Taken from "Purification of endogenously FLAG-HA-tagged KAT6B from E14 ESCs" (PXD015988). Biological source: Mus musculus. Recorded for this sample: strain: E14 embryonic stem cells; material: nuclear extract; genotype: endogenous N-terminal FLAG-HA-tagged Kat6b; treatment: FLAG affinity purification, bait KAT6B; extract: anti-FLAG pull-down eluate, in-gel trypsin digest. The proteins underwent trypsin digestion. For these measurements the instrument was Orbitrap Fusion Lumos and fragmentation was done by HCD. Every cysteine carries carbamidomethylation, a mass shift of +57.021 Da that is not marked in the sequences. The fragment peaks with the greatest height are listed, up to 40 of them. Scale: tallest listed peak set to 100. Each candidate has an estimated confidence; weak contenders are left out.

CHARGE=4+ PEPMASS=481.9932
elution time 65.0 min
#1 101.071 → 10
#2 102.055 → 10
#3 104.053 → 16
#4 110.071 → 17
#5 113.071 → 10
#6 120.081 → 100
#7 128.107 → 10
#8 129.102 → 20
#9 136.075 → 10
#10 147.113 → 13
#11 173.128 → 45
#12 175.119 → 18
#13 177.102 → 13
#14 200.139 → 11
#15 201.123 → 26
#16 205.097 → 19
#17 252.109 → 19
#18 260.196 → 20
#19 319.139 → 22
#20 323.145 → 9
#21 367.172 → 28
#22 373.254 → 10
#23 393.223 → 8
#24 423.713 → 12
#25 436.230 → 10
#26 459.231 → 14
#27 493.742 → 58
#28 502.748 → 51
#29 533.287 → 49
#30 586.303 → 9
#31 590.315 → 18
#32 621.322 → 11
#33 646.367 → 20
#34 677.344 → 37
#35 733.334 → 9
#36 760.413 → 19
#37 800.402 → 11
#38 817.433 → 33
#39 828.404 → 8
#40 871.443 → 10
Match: NHAVSSHIASMLSSQDLK (confidence 99%)
Modifications: none
Calculated monoisotopic mass: 1923.9473 Da
Mass error: -1.8 ppm
Explained intensity: 43%
Bond coverage: 10 of 17
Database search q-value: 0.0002
Organism: Mus musculus
Measured neutral mass: 1923.944 Da
Ion assignments:
#1 101.071 → 10 = imm Q
#2 102.055 → 10 = ?
#3 104.053 → 16 = imm M
#4 110.071 → 17 = imm H
#5 113.071 → 10 = ?
#6 120.081 → 100 = ?
#7 128.107 → 10 = ?
#8 129.102 → 20 = y1-H2O
#9 136.075 → 10 = ?
#10 147.113 → 13 = y1
#11 173.128 → 45 = ?
#12 175.119 → 18 = ?
#13 177.102 → 13 = ?
#14 200.139 → 11 = ?
#15 201.123 → 26 = ?
#16 205.097 → 19 = ?
#17 252.109 → 19 = b2
#18 260.196 → 20 = y2
#19 319.139 → 22 = ?
#20 323.145 → 9 = b3
#21 367.172 → 28 = b7^2
#22 373.254 → 10 = ?
#23 393.223 → 8 = ?
#24 423.713 → 12 = b8^2
#25 436.230 → 10 = ?
#26 459.231 → 14 = b9^2
#27 493.742 → 58 = b10-H2O^2
#28 502.748 → 51 = b10^2
#29 533.287 → 49 = ?
#30 586.303 → 9 = ?
#31 590.315 → 18 = y5
#32 621.322 → 11 = ?
#33 646.367 → 20 = ?
#34 677.344 → 37 = y6
#35 733.334 → 9 = b7
#36 760.413 → 19 = ?
#37 800.402 → 11 = ?
#38 817.433 → 33 = ?
#39 828.404 → 8 = b8-H2O
#40 871.443 → 10 = ?
Likely co-fragmented peptide: FGNICVVR [z=2] - 175.119: y1, 205.097: b2, 319.139: b3, 373.254: y3, 533.287: y4, 646.367: y5, 760.413: y6, 817.433: y7